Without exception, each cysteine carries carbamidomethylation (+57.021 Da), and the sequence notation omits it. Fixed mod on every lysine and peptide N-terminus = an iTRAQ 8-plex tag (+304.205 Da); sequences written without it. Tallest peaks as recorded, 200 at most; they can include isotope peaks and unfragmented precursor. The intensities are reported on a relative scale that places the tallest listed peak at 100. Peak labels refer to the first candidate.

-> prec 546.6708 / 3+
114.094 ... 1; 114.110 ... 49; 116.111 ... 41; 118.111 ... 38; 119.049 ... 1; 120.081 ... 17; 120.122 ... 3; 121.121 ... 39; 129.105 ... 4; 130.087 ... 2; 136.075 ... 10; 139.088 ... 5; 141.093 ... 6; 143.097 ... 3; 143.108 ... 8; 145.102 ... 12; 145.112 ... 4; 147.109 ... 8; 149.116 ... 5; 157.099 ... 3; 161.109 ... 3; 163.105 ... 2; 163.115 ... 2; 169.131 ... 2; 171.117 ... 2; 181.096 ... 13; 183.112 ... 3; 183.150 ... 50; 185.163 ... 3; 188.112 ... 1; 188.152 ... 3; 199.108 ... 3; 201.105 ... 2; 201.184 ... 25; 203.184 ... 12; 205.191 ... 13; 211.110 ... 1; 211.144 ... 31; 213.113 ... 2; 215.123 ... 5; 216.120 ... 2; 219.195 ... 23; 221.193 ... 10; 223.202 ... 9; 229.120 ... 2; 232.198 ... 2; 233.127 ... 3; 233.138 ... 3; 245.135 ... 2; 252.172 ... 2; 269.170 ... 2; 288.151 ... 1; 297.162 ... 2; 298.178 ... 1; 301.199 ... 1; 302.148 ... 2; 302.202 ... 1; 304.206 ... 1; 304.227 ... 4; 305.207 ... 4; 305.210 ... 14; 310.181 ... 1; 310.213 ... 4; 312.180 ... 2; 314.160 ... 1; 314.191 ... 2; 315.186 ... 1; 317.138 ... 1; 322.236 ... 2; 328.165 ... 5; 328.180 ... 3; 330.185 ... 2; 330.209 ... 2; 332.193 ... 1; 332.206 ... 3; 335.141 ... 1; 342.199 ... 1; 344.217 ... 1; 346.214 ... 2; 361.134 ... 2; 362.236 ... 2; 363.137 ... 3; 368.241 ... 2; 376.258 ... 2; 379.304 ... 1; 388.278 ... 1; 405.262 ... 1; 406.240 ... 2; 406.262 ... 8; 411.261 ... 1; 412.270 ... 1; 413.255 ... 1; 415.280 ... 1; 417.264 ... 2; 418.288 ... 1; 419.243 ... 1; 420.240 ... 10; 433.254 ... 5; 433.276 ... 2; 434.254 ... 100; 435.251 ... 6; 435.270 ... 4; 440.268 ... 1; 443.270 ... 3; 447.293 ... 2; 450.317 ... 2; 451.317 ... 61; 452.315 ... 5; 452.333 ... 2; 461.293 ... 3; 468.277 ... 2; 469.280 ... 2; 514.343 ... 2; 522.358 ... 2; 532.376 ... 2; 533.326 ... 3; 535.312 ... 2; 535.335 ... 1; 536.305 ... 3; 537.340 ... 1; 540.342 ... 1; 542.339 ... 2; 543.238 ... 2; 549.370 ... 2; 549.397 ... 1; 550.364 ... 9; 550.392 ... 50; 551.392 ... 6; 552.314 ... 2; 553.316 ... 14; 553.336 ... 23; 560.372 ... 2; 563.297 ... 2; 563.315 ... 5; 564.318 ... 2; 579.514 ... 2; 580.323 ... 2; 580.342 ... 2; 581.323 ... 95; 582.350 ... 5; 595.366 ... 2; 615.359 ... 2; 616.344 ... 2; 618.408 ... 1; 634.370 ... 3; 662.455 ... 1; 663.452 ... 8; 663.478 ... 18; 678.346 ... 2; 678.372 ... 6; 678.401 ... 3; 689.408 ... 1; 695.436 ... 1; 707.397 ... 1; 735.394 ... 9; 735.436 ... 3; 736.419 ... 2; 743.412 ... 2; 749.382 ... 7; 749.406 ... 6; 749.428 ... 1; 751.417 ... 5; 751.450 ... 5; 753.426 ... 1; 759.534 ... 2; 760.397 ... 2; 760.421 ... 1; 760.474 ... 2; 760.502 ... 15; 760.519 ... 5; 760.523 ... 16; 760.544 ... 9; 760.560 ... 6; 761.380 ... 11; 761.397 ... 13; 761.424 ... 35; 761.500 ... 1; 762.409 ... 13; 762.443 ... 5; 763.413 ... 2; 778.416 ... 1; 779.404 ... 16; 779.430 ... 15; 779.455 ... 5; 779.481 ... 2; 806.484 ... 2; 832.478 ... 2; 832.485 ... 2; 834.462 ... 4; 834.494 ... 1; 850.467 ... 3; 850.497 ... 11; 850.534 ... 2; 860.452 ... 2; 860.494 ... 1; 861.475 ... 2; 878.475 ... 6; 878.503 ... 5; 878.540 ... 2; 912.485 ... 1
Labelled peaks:
- reporter ion, 114.11
- reporter ion, 116.11
- reporter ion, 118.11
- reporter ion, 120.12
- reporter ion, 121.12
- internal PT-H2O, 181.10
- internal PL-CO, 183.15
- internal PT, 199.11
- internal PL, 211.14
- internal PTV, 298.18
- intact tag, 305.21
- internal VPL, 310.21
- a(1), 406.26
- internal TVPL, 411.26
- b(1), 434.25
- y(1), 451.32
- y(2)-H2O, 532.38
- y(2), 550.39
- y(2)+i, 551.39
- a(2), 553.34
- b(2)-H2O, 563.32
- b(2)-H2O+i, 564.32
- b(2), 581.32
- y(3), 663.48
- b(3), 678.37
- y(4), 760.52
- b(4)-H2O, 761.42
- b(4), 779.43
- a(5), 850.50
- b(5)-H2O, 860.49
- b(5), 878.50
Peptide call: EFPTVPLVK
Conf.: almost certain, 99%
PTMs: only the fixed ones
Formula: C64[13C]14H128N16[15N]2O19
Calculated monoisotopic mass: 1637.0014 Da
Mass error: -6.6 ppm
Intensity explained: 54%
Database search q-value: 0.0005
Protein match: UTP--glucose-1-phosphate uridylyltransferase (UGP2, A0ABI7VS35)
Neutral mass: 1636.991 Da

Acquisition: This sample is of Felis catus origin. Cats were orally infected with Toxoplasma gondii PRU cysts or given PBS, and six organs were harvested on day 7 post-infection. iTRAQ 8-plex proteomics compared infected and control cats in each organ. Sample conditions: time: 7 days post-infection. Protease: trypsin. The spectra were recorded on TripleTOF 5600.